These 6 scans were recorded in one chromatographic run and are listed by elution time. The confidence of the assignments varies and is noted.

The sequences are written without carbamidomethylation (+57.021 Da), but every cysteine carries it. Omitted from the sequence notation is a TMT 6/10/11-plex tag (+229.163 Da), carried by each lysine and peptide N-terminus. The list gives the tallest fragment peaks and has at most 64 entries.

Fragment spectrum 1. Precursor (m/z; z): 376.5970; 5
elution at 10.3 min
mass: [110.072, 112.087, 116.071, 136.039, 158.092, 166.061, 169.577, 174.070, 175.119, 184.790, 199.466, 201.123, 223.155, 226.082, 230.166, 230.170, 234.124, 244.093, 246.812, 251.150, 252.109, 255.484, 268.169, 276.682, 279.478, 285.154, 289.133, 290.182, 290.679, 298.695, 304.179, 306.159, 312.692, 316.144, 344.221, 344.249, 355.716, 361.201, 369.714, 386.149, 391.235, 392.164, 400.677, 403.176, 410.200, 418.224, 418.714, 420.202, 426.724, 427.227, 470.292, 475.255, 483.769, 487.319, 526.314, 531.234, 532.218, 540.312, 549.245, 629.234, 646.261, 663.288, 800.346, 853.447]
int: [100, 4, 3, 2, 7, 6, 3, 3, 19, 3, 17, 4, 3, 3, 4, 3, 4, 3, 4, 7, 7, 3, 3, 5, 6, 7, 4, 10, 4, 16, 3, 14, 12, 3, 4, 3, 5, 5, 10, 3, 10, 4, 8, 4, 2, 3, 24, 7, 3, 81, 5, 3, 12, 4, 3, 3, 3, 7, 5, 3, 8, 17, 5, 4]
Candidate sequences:
* RTHNDIIHNENMR (99%)
Peak assignments: imm(H) 110.072 | b5^2 427.227 | b5-17^2 418.714 | y1 175.119 | y5 663.288 | y2 306.159 | b6^2 483.769 | b3^2 312.692 | b4^2 369.714 | y6^2 400.677 | y5-17 646.261 | internal-IH 251.150 | y3 420.202 | internal-HN 252.109 | y1-17 158.092 | b5^3 285.154 | b7^2 540.312 | y4 549.245 | b4-17^2 361.201 | y6 800.346 | b2-17 470.292 | y6-17^2 392.164 | b5 853.447 | imm(R-17) 112.087 | y3-17 403.176 | b4^3 246.812 | b2 487.319 | y2-17 289.133 | b3-17^2 304.179 | cleaved tag 230.170 | internal-IH-28 223.155 | y4-18 531.234 | b6-17^2 475.255 | y4-17 532.218 | internal-NE 244.093 | internal-NE-18 226.082 | b5-18^2 418.224

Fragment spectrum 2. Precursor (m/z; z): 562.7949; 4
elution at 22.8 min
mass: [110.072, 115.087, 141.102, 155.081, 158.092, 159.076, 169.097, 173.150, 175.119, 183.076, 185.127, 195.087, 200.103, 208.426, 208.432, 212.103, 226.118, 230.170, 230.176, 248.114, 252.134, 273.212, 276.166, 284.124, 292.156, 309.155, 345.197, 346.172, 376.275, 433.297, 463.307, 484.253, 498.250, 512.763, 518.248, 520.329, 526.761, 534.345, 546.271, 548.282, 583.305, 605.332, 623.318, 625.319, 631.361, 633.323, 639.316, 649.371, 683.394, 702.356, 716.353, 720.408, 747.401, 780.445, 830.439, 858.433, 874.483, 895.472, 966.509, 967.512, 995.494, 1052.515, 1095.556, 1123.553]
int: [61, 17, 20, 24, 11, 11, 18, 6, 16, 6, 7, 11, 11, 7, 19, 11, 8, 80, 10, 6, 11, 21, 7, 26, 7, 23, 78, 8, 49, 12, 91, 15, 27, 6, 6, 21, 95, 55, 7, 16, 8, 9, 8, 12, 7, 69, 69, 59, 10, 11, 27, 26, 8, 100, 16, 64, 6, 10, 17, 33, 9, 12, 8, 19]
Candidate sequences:
* ATCAPQHGAPGPGPADASK (99%)
Peak assignments: b8^2 526.761 | y2 463.307 | cleaved tag 230.170 | b11^2 639.316 | b4 633.323 | b6 858.433 | imm(H) 110.072 | y4 649.371 | y3 534.345 | y1 376.275 | b13^2 716.353 | b7^2 498.250 | y5 720.408 | internal-PAD 284.124 | internal-PG 155.081 | internal-PGPG 309.155 | a1 273.212 | internal-AP-28 141.102 | b9 1123.553 | internal-AP 169.097 | a6 830.439 | b8 1052.515 | internal-HG 195.087 | internal-AS 159.076 | internal-PGP 252.134 | internal-GPG 212.103 | a4 605.332 | b7 995.494 | a9 1095.556 | internal-PQ 226.118 | y4-18 631.361 | b8-17^2 518.248 | y7 874.483

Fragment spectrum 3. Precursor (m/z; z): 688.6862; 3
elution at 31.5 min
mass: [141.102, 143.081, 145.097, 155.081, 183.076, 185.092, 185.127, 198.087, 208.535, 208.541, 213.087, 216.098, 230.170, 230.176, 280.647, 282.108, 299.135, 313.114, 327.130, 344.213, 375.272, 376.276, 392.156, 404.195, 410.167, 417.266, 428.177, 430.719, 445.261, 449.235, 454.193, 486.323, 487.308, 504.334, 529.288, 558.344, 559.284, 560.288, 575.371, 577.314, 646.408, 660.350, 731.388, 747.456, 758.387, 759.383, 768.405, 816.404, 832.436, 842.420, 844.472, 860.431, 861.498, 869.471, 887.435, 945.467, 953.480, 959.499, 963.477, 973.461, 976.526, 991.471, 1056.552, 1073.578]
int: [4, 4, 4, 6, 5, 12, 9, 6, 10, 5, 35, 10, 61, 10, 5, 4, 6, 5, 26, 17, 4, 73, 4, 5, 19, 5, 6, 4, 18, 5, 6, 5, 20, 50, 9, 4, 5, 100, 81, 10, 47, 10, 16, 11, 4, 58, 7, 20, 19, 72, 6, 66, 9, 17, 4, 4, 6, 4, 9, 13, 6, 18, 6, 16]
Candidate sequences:
* NTDQATMPDNTAAQK (99%)
Peak assignments: b3 560.288 | y3 575.371 | y1 376.276 | b6-18 842.420 | b6 860.431 | cleaved tag 230.170 | b5 759.383 | y2 504.334 | y4 646.408 | internal-PD 213.087 | internal-PDN 327.130 | y2-17 487.308 | a6 832.436 | b7 991.471 | b2 445.261 | b1 344.213 | y8 1073.578 | a5 731.388 | b7-18 973.461 | internal-PD-28 185.092 | y5 747.456 | internal-NT 216.098 | y6 861.498 | a7 963.477 | y7 976.526 | internal-NT-18 198.087 | y8-17 1056.552 | internal-PDNT 428.177 | y6-17 844.472 | a2 417.266 | y2-18 486.323 | internal-AA 143.081 | y3-17 558.344 | y7-17 959.499

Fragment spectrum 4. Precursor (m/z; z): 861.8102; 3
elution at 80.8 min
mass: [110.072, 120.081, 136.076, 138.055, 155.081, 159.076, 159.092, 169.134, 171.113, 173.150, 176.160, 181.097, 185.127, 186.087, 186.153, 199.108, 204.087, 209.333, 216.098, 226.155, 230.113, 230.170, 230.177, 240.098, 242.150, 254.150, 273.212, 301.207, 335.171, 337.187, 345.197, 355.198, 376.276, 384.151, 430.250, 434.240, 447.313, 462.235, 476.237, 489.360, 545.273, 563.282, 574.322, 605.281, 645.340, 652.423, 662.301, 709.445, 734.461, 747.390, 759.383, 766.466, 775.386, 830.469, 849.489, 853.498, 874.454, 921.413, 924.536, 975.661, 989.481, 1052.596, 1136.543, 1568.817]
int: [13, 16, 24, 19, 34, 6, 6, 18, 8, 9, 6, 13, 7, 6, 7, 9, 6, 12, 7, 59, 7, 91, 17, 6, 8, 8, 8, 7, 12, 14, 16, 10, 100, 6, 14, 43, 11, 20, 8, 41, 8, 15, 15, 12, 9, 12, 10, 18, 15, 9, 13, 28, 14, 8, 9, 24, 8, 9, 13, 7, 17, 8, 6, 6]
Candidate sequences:
* AESQNTFEETELELKK (90%)
Peak assignments: y1 376.276 | cleaved tag 230.170 | y10-18^2 853.498 | b7-18 989.481 | imm(F) 120.081 | b2 430.250 | b5 759.383 | b4 645.340 | a1 273.212 | b1 301.207 | y4 975.661 | b8 1136.543

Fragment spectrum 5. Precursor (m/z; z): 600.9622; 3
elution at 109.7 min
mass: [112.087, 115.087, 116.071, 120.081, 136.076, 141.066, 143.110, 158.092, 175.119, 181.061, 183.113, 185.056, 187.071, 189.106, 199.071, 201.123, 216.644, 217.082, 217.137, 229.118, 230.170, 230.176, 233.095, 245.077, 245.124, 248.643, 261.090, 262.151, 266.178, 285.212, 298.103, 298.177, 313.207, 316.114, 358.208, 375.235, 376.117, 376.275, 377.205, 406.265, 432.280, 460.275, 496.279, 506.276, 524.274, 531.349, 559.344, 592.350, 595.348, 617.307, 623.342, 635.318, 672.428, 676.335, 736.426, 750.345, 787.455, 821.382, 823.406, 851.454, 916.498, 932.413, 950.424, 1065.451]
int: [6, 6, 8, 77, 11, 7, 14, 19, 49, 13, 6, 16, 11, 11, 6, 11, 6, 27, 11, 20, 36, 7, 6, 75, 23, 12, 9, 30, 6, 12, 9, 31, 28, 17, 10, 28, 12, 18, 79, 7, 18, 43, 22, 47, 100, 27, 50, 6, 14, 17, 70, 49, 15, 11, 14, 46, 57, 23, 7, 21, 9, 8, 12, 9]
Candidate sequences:
* M[Oxidation]FVLDEADEMLSR (99%)
Peak assignments: b2 524.274 | b1 377.205 | imm(F) 120.081 | internal-DE 245.077 | b3 623.342 | b5-64 787.455 | b3-64 559.344 | y1 175.119 | y5 635.318 | y4 506.276 | y6 750.345 | b2-64 460.275 | cleaved tag 230.170 | y2 262.151 | y3 375.235 | internal-DE-28 217.082 | y2-17 245.124 | y7 821.382 | a2 496.279 | b5 851.454 | internal-LD 229.118 | y1-17 158.092 | internal-DEA 316.114 | y5-18 617.307 | b4-64 672.428 | b4 736.426 | a3 595.348 | internal-DEM 376.117 | y8 950.424 | internal-LS 201.123 | internal-AD 187.071 | y3-17 358.208 | internal-EM 261.090 | y9 1065.451 | internal-DEA-18 298.103 | b6-64 916.498 | y8-18 932.413 | imm(R-17) 112.087 | internal-LS-18 183.113 | internal-EM-28 233.095

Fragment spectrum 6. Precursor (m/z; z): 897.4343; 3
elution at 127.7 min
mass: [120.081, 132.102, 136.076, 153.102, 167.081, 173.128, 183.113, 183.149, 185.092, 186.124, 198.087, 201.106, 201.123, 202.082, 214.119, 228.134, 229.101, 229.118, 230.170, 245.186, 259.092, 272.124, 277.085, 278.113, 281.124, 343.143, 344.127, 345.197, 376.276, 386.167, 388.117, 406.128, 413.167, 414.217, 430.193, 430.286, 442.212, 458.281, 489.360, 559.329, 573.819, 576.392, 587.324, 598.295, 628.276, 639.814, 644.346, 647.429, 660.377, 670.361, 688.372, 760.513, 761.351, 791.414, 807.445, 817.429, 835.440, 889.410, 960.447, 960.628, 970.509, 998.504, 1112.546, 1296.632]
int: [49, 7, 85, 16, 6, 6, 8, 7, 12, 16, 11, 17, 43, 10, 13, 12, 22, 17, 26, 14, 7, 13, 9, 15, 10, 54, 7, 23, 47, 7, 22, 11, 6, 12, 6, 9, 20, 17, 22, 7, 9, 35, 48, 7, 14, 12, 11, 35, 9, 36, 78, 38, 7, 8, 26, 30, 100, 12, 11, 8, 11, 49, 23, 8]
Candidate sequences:
* DIETFYNTTVEEM[Oxidation]PMNVADLI (55%)
* DIETFYNTTVEEMPM[Oxidation]NVADLI (35%)
These differ only in where the modification sits.
Peak assignments (top candidate): b5 835.440 | imm(Y) 136.076 | b4 688.372 | internal-PMN 343.143 | imm(F) 120.081 | b6 998.504 | b3 587.324 | internal-TV 201.123 | b4-18 670.361 | b5-18 817.429 | cleaved tag 230.170 | a5 807.445 | b7 1112.546 | b1 345.197 | internal-EEM[Oxidation]-18 388.117 | internal-PM 229.101 | internal-PMNV 442.212 | internal-VE 229.118 | b2 458.281 | internal-PM-28 201.106 | internal-NV-28 186.124 | internal-YN 278.113 | y2 245.186 | internal-PMNVAD 628.276 | internal-NV 214.119 | internal-EEM[Oxidation] 406.128 | a6 970.509 | a4 660.377 | a2 430.286 | internal-EM[Oxidation] 277.085 | b9-18 1296.632 | internal-TV-18 183.113 | y1 132.102 | a3 559.329 | internal-EE 259.092 | internal-TV-28 173.128

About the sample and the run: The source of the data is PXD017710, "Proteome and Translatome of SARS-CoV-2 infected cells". The specimen is from Homo sapiens. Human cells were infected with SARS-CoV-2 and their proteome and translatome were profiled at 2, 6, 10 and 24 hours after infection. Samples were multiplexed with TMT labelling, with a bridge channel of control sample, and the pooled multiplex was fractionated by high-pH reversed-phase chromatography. Experimental condition: run type: fraction series; material: cells; fraction: 3. Protease for the digest: trypsin. How were the spectra acquired? On Q Exactive HF, using HCD.